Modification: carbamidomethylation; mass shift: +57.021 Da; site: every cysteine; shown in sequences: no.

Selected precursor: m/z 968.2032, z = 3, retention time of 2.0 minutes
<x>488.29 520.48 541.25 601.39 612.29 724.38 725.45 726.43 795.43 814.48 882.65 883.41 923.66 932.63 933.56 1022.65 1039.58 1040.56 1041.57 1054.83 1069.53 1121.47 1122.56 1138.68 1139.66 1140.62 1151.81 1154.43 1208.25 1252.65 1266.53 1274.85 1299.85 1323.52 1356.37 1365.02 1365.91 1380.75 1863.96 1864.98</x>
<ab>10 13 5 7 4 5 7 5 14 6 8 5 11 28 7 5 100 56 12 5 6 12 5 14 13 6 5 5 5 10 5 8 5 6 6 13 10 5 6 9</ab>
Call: (ac)-AQILQQAGTSVLAQANQVPQNVLSLLR
Confidence in the match: highly likely
Not ruled out: n/a
Elemental formula: C126H216N38O40 | Calculated monoisotopic mass: 2901.6036 Da | Matched intensity: 62% | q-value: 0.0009 | Order taken from the database: A1-I3, L4-Q5, G8-V11, A13-A15, N16-Q17, P19-Q20, N21-V22, S24-L26
Peak annotations: 488.29 = y4 | 520.48 = y9++ | 601.39 = y5 | 724.38 = b6 | 795.43 = b7 | 814.48 = y7 | 882.65 = y16++ | 923.66 = b18-H2O++ or y17-NH3++ | 932.63 = b18++ | 1039.58 = y9 | 1054.83 = y20++ | 1121.47 = b11-H2O | 1138.68 = y10 | 1151.81 = b22++ | 1154.43 = y22++ | 1208.25 = b23++ | 1252.65 = b12 | 1274.85 = y24++ | 1365.02 = b26++ | 1380.75 = y12 | 1863.96 = b18

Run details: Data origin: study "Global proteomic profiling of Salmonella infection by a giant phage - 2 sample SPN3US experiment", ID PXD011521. The enzyme used for digestion was trypsin. Instrument of acquisition: LTQ Orbitrap Velos. Fragment masses are of low resolution, good to about 0.5 m/z.